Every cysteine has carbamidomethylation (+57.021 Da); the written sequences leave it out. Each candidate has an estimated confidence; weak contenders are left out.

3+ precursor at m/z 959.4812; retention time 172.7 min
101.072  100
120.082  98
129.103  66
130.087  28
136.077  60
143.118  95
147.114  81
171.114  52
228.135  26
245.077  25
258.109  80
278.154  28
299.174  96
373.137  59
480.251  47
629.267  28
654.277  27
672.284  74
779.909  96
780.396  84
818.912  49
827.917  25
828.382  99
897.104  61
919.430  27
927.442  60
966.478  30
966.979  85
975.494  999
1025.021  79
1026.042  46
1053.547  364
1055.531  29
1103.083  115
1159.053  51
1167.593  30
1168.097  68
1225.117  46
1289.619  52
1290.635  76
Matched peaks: 101.072 Q immonium, 129.103 y1-H2O, 130.087 y1-NH3, 143.118 a2, 147.114 y1, 171.114 b2, 228.135 internal VQ, 245.077 internal ED, 258.109 internal QE, 278.154 y2, 299.174 b3, 373.137 internal QED, 480.251 y4, 654.277 b6-H2O, 672.284 b6, 828.382 b8, 927.442 b9, 966.478 y18-H2O++, 966.979 y18-NH3++, 975.494 y18++, 1025.021 y19++, 1053.547 y20++, 1103.083 y21++, 1167.593 y22++, 1168.097 y22++ M+1, 1225.117 y23++, 1289.619 y24++
Putative peptide: AVQEDEVGVPGSNSADLLRWTTATTMK
Match confidence: 0.90
Next best: none found
Mods: none
Calculated mass: 2875.4022 Da
Error: +6.8 ppm
Matched intensity: 80%
Bonds covered: 11 of 26
Protein match: NBAS subunit of NRZ tethering complex (NBAS, A2RRP1)
Location: 1390-1416
Organism: Homo sapiens

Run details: Organism: Homo sapiens. Experimental condition: method: Q Exactive, LC-MS/MS. The sample was digested using trypsin. The fragmentation method was HCD.